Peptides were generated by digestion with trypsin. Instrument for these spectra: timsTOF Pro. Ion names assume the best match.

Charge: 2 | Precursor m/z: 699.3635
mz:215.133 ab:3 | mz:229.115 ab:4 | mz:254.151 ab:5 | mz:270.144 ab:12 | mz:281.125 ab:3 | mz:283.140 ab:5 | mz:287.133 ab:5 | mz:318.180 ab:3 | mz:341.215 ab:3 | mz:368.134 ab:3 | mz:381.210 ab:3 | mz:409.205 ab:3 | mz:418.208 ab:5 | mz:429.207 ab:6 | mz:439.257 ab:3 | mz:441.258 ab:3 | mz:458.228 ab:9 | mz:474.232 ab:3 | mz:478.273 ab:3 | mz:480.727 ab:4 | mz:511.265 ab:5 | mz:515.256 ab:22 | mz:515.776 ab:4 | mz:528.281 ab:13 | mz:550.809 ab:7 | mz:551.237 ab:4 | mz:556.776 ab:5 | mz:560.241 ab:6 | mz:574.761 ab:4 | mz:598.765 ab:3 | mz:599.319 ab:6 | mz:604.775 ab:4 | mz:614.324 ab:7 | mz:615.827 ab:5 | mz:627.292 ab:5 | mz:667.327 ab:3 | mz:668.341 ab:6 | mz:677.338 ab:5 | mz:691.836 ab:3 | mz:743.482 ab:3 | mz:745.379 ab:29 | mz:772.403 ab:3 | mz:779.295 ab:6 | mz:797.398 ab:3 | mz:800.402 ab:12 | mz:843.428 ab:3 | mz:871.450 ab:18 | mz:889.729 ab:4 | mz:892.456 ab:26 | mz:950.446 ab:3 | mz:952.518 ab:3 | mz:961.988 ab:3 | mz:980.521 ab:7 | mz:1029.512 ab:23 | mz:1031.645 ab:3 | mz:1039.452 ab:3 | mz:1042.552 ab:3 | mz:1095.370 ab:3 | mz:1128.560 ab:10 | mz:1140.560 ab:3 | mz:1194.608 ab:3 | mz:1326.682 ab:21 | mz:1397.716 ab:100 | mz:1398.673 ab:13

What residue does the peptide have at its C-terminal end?
R (arginine).

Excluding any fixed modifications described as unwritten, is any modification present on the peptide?
Negative.

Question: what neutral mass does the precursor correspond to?
Multiplying (m/z − 1.00728) by 2 gives a neutral mass of 1396.712 Da.

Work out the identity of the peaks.
y3 418.208
y6 745.379
y7 892.456
y8 1029.512
y8^2 515.256
y9 1128.560
y11 1326.682
b3 270.144
b9 980.521
precursor 1397.716

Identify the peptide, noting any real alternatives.
APTVHFVLDQDR (99%)

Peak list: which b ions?
b3 and b9.

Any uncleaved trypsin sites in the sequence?
None.